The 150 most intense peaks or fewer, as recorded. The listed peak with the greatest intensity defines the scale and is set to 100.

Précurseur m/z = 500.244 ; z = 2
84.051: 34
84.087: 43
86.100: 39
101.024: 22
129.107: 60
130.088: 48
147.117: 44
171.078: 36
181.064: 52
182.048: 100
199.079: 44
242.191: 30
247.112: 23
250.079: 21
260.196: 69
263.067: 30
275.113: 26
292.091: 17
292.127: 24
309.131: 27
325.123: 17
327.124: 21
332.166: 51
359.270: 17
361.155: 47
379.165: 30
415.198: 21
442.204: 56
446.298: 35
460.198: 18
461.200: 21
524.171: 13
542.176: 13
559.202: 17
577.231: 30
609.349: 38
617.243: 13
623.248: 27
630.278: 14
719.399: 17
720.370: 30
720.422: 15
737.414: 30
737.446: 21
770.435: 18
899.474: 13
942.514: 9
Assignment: DM(ox)QYSVLK
Conf.: 0.99
Chemical formula: C43H70N10O15S
Explained intensity: 20%
Protein: 2-dehydro-3-deoxyphosphooctonate aldolase (kdsA, P56060)
Neutral mass: 998.473 Da
Peaks accounted for:
- y1-NH3, 130.09
- y2, 260.20
- b2, 263.07
- y3, 359.27
- y4, 446.30
- y5, 609.35
- y6-H2O, 719.40
- y6, 737.41

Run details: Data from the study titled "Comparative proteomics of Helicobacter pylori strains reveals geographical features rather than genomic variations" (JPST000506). Sample details: organism: Helicobacter pylori. The peptides come from proteins digested with trypsin.